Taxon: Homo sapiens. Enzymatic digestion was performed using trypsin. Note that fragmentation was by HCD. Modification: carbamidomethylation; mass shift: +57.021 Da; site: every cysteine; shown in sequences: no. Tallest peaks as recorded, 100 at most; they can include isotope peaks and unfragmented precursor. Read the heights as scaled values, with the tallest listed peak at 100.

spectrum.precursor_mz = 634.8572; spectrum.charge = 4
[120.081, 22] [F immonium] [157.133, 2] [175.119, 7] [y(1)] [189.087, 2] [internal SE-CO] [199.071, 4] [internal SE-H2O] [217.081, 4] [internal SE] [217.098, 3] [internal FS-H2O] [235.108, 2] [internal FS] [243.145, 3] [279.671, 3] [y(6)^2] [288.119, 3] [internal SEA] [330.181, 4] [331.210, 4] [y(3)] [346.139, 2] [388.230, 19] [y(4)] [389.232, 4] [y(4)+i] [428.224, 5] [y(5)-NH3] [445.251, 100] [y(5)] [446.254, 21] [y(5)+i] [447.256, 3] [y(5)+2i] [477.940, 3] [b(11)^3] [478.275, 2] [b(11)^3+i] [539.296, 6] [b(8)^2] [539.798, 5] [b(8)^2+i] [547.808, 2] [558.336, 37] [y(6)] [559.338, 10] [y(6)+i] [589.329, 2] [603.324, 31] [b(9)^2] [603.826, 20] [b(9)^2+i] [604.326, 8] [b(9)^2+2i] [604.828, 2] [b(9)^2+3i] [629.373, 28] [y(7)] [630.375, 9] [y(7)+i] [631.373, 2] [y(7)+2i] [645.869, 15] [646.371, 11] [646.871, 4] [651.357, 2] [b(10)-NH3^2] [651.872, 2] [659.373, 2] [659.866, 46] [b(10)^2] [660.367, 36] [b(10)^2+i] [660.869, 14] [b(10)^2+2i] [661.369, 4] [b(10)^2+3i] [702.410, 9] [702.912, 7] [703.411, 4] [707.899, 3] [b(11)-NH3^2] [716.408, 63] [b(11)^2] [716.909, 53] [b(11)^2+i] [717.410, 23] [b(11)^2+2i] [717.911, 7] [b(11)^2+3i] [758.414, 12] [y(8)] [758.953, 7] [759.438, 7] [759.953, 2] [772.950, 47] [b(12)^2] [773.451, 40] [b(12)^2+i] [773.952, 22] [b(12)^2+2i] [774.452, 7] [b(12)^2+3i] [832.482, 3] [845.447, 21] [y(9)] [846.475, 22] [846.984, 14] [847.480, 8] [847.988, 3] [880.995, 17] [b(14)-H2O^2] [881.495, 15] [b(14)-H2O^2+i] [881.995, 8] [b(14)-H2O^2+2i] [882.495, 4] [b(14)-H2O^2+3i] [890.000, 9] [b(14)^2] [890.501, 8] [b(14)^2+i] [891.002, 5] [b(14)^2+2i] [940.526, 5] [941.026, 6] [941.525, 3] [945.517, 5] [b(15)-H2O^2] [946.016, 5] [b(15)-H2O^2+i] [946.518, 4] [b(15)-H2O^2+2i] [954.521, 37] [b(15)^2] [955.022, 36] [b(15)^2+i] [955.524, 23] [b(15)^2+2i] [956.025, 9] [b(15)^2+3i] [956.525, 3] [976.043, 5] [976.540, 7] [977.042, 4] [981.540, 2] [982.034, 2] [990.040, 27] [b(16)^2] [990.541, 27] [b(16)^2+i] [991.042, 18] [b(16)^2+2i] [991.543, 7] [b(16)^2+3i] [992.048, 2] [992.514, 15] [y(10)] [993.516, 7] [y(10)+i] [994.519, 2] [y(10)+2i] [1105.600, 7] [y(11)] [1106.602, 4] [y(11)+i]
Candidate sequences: {"ERRVFLFEQIIIFSEALGGGVR": 0.99}
Formula: C117H186N32O31
Calculated mass: 2535.3962 Da
Share of listed intensity explained: 86%
Cleavages seen: 13 of 21
Organism: Homo sapiens
Neutral mass: 2535.400 Da